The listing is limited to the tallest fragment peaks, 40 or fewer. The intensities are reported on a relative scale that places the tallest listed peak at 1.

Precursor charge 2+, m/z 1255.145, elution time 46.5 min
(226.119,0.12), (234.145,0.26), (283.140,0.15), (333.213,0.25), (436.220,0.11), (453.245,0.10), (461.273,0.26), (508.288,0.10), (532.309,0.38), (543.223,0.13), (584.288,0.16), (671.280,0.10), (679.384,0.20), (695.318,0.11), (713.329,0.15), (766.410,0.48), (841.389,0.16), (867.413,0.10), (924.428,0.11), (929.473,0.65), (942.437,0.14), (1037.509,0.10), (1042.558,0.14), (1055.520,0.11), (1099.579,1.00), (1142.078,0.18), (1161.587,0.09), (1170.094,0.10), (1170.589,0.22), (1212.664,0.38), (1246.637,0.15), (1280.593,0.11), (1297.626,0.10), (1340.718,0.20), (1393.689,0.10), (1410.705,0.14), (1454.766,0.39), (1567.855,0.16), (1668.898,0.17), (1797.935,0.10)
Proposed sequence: GIGPQMEQTLNQIGIYSFAQVSK
Estimated probability: 0.99
Close rivals: none
Modified residues: none
Elemental formula: C111H177N29O35S
Calculated monoisotopic mass: 2508.2683 Da
Backbone bonds with an ion: 18 of 22
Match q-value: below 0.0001
Source protein: Polysulphide reductase NrfD (Celly_1858, F0RCI4)
Residues: 521-543
Protein's organism: Cellulophaga lytica
Measured neutral mass: 2508.275 Da
Peak assignments:
(226.119,0.12) = int. PQ, (234.145,0.26) = y2, (283.140,0.15) = int. GPQ, (333.213,0.25) = y3, (436.220,0.11) = b5-NH3, (453.245,0.10) = b5, (461.273,0.26) = y4, (508.288,0.10) = none, (532.309,0.38) = y5, (543.223,0.13) = none, (584.288,0.16) = b6, (671.280,0.10) = none, (679.384,0.20) = y6, (695.318,0.11) = b7-H2O, (713.329,0.15) = b7, (766.410,0.48) = y7, (841.389,0.16) = b8, (867.413,0.10) = none, (924.428,0.11) = b9-H2O, (929.473,0.65) = y8, (942.437,0.14) = b9, (1037.509,0.10) = b10-H2O, (1042.558,0.14) = y9, (1055.520,0.11) = b10, (1099.579,1.00) = y10, (1142.078,0.18) = none, (1161.587,0.09) = y21-NH3 2+, (1170.094,0.10) = y21 2+, (1170.589,0.22) = y21 2+ isotope, (1212.664,0.38) = y11, (1246.637,0.15) = precursor-NH3 2+, (1280.593,0.11) = b12-NH3, (1297.626,0.10) = b12, (1340.718,0.20) = y12, (1393.689,0.10) = b13-NH3, (1410.705,0.14) = b13, (1454.766,0.39) = y13, (1567.855,0.16) = y14, (1668.898,0.17) = y15, (1797.935,0.10) = none

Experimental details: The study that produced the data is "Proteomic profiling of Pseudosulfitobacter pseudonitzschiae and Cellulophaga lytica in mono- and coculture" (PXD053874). The study's record names Cellulophaga lytica and Pseudosulfitobacter pseudonitzschiae. The sample: material: cells from agar colonies; medium: RMAR agar (1.2% agar). The proteins had been digested by trypsin. For these measurements the instrument was Orbitrap Exploris 480 and fragmentation was done by HCD.